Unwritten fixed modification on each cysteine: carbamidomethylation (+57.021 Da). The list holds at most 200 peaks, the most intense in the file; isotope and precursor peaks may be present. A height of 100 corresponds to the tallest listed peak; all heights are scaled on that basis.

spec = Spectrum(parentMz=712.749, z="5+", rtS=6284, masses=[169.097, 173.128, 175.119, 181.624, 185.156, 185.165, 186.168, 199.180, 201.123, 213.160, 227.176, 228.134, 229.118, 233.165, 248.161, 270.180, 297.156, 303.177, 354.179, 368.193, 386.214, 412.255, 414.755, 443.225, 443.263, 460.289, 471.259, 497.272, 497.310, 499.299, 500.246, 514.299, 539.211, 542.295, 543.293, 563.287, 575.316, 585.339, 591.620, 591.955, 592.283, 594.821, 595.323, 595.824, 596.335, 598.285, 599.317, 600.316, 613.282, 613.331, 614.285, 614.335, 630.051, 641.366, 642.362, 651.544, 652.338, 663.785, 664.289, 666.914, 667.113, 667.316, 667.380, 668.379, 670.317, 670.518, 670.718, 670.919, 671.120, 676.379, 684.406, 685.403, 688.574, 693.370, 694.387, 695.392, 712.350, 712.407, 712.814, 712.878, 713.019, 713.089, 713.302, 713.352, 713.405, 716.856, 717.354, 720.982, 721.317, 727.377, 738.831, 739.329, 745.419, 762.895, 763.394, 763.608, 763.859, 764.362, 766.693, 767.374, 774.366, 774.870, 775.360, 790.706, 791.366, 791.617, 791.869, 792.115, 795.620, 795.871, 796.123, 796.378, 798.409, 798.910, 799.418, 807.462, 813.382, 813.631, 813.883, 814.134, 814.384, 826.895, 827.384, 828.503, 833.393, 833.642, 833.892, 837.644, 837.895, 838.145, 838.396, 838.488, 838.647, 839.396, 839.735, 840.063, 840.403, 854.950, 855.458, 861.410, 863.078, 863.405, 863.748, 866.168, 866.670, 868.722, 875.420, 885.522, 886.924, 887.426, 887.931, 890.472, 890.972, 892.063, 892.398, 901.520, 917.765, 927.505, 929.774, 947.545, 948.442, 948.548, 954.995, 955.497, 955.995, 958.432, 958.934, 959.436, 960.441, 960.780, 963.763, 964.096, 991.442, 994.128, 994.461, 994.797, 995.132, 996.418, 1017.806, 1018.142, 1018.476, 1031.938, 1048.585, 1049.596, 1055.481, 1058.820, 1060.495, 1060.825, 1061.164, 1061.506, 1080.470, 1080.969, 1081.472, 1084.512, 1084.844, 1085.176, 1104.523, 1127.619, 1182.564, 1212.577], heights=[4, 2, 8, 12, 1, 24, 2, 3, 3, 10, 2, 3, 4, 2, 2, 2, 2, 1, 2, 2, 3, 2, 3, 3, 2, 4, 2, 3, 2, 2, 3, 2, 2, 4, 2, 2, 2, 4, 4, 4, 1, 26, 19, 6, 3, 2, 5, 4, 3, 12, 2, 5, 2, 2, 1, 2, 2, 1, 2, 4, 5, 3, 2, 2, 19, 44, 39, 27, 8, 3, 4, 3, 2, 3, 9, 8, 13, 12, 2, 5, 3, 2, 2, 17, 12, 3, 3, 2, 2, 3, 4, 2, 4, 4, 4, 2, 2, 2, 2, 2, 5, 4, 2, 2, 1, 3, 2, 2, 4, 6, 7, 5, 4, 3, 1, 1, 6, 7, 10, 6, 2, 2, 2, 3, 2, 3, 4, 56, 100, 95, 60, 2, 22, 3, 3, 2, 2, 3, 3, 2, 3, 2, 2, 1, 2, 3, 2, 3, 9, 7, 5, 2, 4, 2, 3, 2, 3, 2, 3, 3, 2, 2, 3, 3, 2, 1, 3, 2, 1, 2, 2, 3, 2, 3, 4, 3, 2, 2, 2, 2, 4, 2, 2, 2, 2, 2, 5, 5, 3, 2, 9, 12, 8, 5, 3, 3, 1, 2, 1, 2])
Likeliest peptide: no confident match

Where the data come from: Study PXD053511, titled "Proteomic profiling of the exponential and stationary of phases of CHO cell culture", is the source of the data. Sample organism: Cricetulus griseus. Recorded for this sample: strain: CHO-K1GS (non-antibody producing); material: cell pellet; medium: CD FortiCHO with 4 mM L-glutamine; treatment: cycloheximide before harvest; dose: 100 µg/ml for 5 min; time: 96 h (exponential phase). The protease used was trypsin. Mass spectrometer: Orbitrap Eclipse. Fragmentation method: HCD.